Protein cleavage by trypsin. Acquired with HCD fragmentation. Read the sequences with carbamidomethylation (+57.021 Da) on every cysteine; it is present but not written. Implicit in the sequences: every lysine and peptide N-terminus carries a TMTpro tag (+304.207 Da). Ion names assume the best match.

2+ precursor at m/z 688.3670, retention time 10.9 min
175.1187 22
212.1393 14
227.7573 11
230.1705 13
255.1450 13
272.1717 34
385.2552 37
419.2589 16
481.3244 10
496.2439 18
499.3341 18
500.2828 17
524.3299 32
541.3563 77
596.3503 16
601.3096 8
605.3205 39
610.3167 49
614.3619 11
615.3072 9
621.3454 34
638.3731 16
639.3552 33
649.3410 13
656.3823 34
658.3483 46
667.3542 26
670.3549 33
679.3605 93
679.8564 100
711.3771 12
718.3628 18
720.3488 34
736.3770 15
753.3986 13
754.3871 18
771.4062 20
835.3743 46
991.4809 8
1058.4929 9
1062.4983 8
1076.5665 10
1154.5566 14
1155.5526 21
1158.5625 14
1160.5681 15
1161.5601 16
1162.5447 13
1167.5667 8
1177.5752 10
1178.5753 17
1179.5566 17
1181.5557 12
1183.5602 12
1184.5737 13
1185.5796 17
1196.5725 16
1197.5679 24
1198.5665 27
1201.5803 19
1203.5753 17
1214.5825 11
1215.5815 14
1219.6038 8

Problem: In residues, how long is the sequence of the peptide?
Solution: Residue count: 9.

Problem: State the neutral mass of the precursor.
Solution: 1374.719 Da, which is the difference m/z − 1.00728 multiplied by 2.

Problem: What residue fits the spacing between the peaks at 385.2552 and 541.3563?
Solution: The separation is 156.1011, consistent with arginine (R) at residue mass 156.1011.

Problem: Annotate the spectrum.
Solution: {"y(1)": 175.1187, "y(2)-NH3": 255.1450, "y(2)": 272.1717, "y(3)": 385.2552, "b(1)": 419.2589, "b(6) 2+": 496.2439, "y(4)-NH3": 524.3299, "y(4)": 541.3563, "b(8) 2+": 601.3096, "b(3)": 605.3205, "y(5)-H2O": 638.3731, "y(5)-NH3": 639.3552, "y(5)": 656.3823, "parent-H2O 2+": 679.3605, "parent-NH3 2+": 679.8564, "b(4)": 720.3488, "y(6)-H2O": 753.3986, "y(6)-NH3": 754.3871, "y(6)": 771.4062, "b(5)": 835.3743, "b(6)": 991.4809}

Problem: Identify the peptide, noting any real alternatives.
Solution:
- NADDDRIPR, 0.99

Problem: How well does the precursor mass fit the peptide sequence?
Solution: The theoretical value, m/z 688.3661, yields a relative error of +1.3 ppm.

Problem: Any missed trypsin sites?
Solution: 1, on the C-terminal side of R6.

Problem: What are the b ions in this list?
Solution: b1, b3, b4, b5, b6 and b8.